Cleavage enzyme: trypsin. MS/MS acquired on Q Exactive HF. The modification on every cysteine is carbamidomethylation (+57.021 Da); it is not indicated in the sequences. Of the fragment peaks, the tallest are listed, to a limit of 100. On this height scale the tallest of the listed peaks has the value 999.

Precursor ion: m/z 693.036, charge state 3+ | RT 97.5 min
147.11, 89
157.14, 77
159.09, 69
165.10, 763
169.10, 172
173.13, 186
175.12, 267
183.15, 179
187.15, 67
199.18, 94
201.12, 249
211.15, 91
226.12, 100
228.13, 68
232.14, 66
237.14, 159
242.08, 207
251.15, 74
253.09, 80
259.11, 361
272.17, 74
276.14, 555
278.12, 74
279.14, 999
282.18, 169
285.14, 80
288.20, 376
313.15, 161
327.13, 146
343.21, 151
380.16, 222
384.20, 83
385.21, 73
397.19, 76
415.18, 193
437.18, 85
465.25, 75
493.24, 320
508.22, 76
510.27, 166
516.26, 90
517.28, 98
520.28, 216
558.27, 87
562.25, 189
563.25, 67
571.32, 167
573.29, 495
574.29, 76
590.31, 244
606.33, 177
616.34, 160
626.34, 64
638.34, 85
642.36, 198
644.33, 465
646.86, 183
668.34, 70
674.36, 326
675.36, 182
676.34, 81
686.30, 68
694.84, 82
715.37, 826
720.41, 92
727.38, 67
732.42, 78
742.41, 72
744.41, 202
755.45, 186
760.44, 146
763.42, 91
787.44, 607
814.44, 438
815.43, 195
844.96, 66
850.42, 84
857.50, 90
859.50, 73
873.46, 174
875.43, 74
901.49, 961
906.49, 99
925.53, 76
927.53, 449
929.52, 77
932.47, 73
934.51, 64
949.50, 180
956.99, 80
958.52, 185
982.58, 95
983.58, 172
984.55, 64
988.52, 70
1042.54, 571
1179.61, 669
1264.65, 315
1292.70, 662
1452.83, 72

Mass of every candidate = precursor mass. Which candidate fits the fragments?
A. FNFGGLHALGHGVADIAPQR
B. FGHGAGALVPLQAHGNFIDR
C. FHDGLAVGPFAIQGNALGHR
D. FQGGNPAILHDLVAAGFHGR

D, sequence FQGGNPAILHDLVAAGFHGR.

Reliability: near certain, 99%
Fragment matches:
  901.49 y18²⁺
  715.37 y7
  1179.61 y11
  1292.70 y12
  787.44 y15²⁺
  1042.54 y10
  276.14 b2
  573.29 y5
  644.33 y6
  927.53 y9
  814.44 y8
  259.11 b2-NH3
  175.12 y1
  590.31 y11²⁺
  646.86 y12²⁺
  169.10 internal PA
  282.18 internal PAI
  638.34 y12-NH3²⁺
  253.09 internal HD
  956.99 y19-NH3²⁺
  285.14 internal FH
  465.25 internal HDLV
  251.15 internal LH
  232.14 y2